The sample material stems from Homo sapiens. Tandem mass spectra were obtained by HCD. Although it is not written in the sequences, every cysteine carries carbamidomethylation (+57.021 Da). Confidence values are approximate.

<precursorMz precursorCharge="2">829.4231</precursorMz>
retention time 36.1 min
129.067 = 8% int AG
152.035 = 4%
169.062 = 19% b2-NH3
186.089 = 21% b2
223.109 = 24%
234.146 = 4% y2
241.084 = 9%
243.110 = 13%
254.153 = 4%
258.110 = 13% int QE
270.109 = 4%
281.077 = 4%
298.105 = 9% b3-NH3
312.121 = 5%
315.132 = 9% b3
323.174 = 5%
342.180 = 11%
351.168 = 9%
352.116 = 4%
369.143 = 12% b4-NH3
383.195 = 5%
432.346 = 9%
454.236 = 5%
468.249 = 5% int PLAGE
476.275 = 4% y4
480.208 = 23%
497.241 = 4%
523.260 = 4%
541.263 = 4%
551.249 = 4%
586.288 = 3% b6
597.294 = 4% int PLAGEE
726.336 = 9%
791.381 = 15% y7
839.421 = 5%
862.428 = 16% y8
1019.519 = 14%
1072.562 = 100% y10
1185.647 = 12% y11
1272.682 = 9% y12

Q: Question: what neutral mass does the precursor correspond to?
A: The calculation (m/z − 1.00728) × 2 returns 1656.832 Da.

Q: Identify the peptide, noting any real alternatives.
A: GQEASLPLAGEEELSK (prob. 99%)

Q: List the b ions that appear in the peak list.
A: b2, b3 and b6.

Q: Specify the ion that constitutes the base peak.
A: The annotation at m/z 1072.562 is y10, which stands for the last 10 residues (PLAGEEELSK), charge 1+.

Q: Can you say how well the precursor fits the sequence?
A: Calc. m/z 829.4176, error +6.6 ppm.